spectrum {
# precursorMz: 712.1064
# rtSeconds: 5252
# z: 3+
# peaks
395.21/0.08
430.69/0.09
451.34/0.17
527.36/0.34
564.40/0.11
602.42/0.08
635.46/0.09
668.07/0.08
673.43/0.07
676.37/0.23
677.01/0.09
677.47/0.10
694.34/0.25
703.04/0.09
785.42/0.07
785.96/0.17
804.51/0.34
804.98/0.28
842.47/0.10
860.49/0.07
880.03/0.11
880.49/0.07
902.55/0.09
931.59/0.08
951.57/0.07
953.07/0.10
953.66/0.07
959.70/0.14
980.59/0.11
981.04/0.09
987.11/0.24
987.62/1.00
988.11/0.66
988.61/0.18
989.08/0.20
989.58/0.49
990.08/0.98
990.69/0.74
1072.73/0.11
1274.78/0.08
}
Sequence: (tmtpro)-ATAGALAAMLK(tmtpro)PVGVR (firm)
Chemical formula: C83[13C]14H170N22[15N]4O24S
Calculated mass: 2133.2953 Da
Precursor error: +1.0 ppm
Share of listed intensity explained: 23%
Cleavages seen: 10 of 15
Organism: Streptomyces formicae
Order not shown by the fragments: T2-A5, P12-V13, G14-V15
Explained peaks:
527.36,y5
602.42,y8(2+)
673.43,y10(2+)
676.37,b5
804.51,b11(2+)
842.47,b7-H2O
860.49,b7
880.03,y15(2+)
902.55,b13(2+)
931.59,b8
959.70,y6
980.59,b15(2+)
1072.73,y7
1274.78,y9

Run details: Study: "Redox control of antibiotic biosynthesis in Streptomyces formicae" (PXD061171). The sample was taken from Streptomyces formicae. Sample conditions: material: whole-cell biomass; medium: SFM agar; time: 5 days growth. The proteins had been digested by trypsin. The spectra come from Orbitrap Eclipse, and fragmentation was by CID. Fragment masses are of low resolution, good to about 0.5 m/z.